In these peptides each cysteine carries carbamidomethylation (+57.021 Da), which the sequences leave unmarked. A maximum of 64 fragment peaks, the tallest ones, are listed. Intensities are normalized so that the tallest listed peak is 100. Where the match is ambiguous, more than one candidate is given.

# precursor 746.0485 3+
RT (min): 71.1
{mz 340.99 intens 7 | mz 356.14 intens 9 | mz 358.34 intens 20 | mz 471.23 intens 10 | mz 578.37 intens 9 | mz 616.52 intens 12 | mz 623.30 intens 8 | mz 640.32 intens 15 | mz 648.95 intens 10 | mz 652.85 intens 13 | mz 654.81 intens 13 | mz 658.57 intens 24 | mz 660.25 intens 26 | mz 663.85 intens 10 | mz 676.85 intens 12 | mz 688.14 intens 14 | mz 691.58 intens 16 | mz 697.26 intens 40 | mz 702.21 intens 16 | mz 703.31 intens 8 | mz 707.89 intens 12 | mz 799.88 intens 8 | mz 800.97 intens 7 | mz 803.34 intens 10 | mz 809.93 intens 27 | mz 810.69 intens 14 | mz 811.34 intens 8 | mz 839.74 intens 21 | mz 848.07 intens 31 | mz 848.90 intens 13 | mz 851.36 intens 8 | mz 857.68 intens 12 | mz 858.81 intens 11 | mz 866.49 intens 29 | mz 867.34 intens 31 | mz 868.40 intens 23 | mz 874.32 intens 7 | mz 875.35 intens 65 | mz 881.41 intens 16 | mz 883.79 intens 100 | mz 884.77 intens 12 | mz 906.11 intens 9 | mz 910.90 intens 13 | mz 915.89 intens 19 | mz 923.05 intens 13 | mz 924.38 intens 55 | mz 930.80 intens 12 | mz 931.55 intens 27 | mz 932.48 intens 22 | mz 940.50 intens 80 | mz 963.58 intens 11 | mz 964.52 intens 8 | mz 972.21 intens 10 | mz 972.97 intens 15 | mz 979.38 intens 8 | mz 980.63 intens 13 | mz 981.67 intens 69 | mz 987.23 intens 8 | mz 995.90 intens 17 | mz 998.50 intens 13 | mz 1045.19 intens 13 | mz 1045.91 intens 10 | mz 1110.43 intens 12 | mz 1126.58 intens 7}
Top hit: DNQLATNKLKNQLDHLNQE
Confidence: secure
Modified residues: none | Chemical formula: C93H154N30O34 | Calculated mass: 2235.1244 Da | Error: -0.3 ppm | Intensity explained: 39% | Bonds covered: 9 of 18 | Protein match: Sporulation-specific protein 15 (spo15, Q10411) | Neutral mass: 2235.124 Da
Peak annotations:
* 340.99 = b3-NH3
* 358.34 = b3
* 471.23 = b4
* 623.30 = y5-NH3
* 640.32 = y5
* 697.26 = b18+++
* 848.07 = y14++
* 851.36 = y7-NH3
* 867.34 = b15++
* 874.32 = y15-H2O++
* 883.79 = y15++
* 924.38 = b16++
* 940.50 = y16++
* 972.21 = b17-H2O++
* 979.38 = y8-NH3
* 998.50 = b9
* 1045.19 = b18++
* 1110.43 = y9
* 1126.58 = b10

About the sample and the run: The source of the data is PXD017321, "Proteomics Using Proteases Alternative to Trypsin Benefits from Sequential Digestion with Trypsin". The sample was prepared from Schizosaccharomyces pombe OY26. Conditions of this sample: strain: oy26; material: whole cell lysate; extract: in-gel digest with GluC. The enzyme used for digestion was Glu-C. The mass spectrometer used was LTQ Orbitrap Elite, with CID as the fragmentation method. MS2 resolution: low (0.5 m/z tolerance).